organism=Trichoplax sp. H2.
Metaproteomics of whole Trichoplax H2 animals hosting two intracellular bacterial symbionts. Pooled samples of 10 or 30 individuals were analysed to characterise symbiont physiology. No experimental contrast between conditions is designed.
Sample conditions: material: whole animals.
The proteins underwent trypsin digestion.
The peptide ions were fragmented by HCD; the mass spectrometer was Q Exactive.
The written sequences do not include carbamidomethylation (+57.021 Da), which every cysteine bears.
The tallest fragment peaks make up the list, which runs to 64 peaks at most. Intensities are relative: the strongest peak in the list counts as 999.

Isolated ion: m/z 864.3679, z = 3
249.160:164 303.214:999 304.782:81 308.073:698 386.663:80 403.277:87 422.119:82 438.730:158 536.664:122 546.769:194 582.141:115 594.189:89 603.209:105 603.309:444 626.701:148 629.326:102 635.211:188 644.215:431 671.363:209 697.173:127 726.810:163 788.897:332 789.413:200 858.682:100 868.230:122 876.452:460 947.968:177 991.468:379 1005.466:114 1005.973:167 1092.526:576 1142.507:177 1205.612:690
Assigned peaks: y(2) (303.214); b(2) (308.073); b(3) (422.119); y(8)++ (438.730); y(10)++ (546.769); b(4) (582.141); y(11)++ (603.309); b(5) (697.173); y(15)++ (788.897); y(7) (789.413); prec-NH3+++ (858.682); b(7) (868.230); y(8) (876.452); y(18)++ (947.968); y(9) (991.468); y(19)++ (1005.466); y(19)++ iso1 (1005.973); y(10) (1092.526); y(21)++ (1142.507); y(11) (1205.612)
Sequences that fit:
1. M(ox)CNCDGNFGNTVLTDSGSLNDKR	high
Theoretical neutral mass: 2590.0846 Da | Error: -1.1 ppm | Explained intensity: 76% | Cleavages seen: 12 of 22 | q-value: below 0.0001 | Observed mass: 2590.082 Da